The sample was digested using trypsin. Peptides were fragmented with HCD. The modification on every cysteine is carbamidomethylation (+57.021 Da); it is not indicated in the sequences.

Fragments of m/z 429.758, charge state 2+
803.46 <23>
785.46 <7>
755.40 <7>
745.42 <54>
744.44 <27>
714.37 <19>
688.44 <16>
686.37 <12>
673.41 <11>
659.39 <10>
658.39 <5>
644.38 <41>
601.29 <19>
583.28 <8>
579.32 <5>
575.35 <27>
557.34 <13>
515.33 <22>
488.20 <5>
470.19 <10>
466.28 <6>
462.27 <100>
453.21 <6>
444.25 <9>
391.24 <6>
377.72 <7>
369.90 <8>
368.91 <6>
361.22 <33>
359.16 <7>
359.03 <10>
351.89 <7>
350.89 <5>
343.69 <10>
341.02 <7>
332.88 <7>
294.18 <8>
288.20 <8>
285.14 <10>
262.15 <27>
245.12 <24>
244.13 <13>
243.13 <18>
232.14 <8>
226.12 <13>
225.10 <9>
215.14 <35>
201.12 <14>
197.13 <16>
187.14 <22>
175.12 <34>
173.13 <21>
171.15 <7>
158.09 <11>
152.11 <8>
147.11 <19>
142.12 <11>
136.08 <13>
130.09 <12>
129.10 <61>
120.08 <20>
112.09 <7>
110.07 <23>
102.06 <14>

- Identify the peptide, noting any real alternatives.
  #1 LTENLLR, 98%

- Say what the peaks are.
  102.06 [imm(E)]; 112.09 [imm(R-NH3)]; 158.09 [y1-NH3]; 175.12 [y1]; 187.14 [a2]; 197.13 [b2-H2O]; 215.14 [b2]; 288.20 [y2]; 515.33 [y4]; 644.38 [y5]; 745.42 [y6]
Probably mixed in: LEDKDLLTVSR [z=3] - 243.13 [b2]; 262.15 [y2]; 361.22 [y3]; 462.27 [y4]; 575.35 [y5]; 601.29 [b5]; 688.44 [y6]; 714.37 [b6]; 803.46 [y7]